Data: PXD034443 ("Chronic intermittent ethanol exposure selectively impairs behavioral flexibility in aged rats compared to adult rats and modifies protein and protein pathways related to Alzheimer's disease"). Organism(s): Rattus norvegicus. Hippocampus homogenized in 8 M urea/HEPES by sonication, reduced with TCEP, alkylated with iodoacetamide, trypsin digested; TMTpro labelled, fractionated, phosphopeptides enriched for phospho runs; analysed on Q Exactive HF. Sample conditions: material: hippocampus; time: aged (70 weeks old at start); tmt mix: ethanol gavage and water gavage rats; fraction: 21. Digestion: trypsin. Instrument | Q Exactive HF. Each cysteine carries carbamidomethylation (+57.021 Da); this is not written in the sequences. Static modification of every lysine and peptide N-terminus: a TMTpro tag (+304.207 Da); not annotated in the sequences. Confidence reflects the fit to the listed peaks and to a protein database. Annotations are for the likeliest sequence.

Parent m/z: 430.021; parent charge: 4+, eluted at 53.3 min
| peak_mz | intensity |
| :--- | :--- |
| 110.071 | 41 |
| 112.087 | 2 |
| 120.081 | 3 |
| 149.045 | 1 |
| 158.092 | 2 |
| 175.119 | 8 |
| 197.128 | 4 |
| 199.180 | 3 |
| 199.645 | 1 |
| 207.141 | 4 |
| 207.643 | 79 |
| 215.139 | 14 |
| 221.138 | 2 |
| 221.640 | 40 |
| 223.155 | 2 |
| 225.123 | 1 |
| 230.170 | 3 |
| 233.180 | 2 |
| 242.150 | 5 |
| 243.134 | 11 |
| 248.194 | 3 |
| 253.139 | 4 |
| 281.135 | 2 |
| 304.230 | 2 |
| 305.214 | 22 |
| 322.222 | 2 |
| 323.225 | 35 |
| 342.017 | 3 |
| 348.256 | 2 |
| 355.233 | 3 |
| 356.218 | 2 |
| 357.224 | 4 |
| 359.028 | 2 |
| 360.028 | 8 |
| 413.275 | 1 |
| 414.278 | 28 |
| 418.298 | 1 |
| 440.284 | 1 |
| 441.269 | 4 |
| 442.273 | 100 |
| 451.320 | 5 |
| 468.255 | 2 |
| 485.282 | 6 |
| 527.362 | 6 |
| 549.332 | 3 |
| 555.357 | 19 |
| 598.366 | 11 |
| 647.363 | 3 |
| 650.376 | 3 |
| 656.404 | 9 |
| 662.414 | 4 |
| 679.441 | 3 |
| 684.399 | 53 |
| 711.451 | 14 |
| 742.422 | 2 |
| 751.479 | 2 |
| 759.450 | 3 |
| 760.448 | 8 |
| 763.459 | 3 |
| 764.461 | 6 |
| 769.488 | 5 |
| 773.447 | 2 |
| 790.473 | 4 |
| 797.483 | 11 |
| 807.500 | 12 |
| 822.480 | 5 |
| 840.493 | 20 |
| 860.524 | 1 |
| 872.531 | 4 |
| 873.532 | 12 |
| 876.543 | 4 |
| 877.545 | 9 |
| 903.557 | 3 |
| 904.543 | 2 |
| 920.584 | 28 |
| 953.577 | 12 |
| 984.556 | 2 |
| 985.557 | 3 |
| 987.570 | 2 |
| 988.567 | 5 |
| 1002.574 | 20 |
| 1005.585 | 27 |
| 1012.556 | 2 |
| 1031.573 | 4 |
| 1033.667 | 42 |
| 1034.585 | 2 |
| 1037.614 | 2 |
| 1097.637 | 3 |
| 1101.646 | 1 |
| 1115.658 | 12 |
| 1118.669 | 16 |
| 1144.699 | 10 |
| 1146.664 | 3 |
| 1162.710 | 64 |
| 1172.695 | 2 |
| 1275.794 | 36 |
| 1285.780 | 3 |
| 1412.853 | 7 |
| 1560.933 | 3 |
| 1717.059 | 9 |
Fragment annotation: 175.119 y(1) +R; 1033.667 y(6); 1162.710 y(7) +E; 1275.794 y(8) +L; 442.273 b(1) +H; 221.640 b(1)++; 555.357 b(2) +L; 684.399 b(3) +E; 158.092 y(1)-NH3; 1144.699 y(7)-H2O; 763.459 b(8)-NH3++; 414.278 a(1); 527.362 a(2); 656.404 a(3); 1717.059 parent; 215.139 internal LE-CO; 225.123 internal LE-H2O; 243.134 internal LE; 110.071 H immonium; 112.087 R-NH3 immonium; 305.214 cleaved tag
Peptide candidates:
1. HLEVKVEVR (strong)
Modifications: only the fixed ones | Chemical formula: C65[13C]14H135N17[15N]4O20 | Bonds covered: 4 of 8 | Organism: Rattus norvegicus | Observed mass: 1716.055 Da | Order taken from the database: V4-V8